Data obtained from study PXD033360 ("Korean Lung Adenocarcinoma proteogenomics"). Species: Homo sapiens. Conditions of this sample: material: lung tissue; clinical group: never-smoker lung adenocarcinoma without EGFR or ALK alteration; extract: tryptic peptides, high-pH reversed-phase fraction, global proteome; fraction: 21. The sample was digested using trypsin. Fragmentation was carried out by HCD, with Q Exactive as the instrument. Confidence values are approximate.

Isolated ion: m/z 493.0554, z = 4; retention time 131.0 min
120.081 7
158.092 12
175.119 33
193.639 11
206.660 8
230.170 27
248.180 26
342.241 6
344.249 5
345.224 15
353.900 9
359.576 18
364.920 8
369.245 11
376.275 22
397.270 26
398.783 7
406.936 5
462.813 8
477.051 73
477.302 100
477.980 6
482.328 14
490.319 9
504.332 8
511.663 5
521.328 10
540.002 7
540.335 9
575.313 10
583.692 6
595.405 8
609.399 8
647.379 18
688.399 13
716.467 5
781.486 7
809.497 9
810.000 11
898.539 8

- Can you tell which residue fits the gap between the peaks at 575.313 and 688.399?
  The peaks are 113.086 apart, matching leucine or isoleucine (L/I) with residue mass 113.084.

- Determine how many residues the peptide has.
  A total of 15 residues.

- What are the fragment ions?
  - y1, 175.119
- y3, 345.224
- y5, 575.313
- y6, 688.399
- y8, 898.539
- b1++, 193.639
- b4++, 342.241
- b5++, 398.783
- b6++, 462.813
- y1-NH3, 158.092
- b2-NH3, 482.328
- precursor-CH4SO++++, 477.051
- cleaved tag, 230.170
- precursor-CH4SO++++ iso1, 477.302

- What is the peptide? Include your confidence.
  {"(tmt)-RLIALQM(ox)PLLTEGIR": "90%"}